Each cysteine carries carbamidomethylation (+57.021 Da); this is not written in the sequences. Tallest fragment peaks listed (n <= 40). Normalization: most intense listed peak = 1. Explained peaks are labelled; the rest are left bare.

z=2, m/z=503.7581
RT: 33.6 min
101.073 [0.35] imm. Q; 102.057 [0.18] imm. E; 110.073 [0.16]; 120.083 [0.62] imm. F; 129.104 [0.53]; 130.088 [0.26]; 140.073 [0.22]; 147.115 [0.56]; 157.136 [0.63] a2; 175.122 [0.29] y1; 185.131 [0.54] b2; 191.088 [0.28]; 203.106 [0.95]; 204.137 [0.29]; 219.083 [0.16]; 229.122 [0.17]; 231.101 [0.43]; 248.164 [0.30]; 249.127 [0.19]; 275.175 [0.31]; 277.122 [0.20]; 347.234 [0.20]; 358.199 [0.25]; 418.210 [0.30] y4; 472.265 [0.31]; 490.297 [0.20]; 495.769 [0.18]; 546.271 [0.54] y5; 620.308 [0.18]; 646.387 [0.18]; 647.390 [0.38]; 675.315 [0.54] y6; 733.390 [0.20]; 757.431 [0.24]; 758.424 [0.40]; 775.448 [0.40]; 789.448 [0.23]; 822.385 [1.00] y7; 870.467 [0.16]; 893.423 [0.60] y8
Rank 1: IAFEQAGDR
Est. probability: 99%
Modifications: none | Molecular formula: C43H67N13O15 | Explained intensity: 40% | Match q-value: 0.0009 | Protein: Bifunctional purine biosynthesis protein PurH (purH, A0A2X0QCJ1) | Stretches of unproven order: A6-D8

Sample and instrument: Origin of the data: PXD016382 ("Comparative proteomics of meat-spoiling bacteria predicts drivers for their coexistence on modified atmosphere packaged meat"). Conditions of this sample: material: bacterial cells; medium: meat simulation medium; time: exponential growth phase. The protease used was trypsin. Fragmentation: HCD; instrument: Q Exactive HF-X.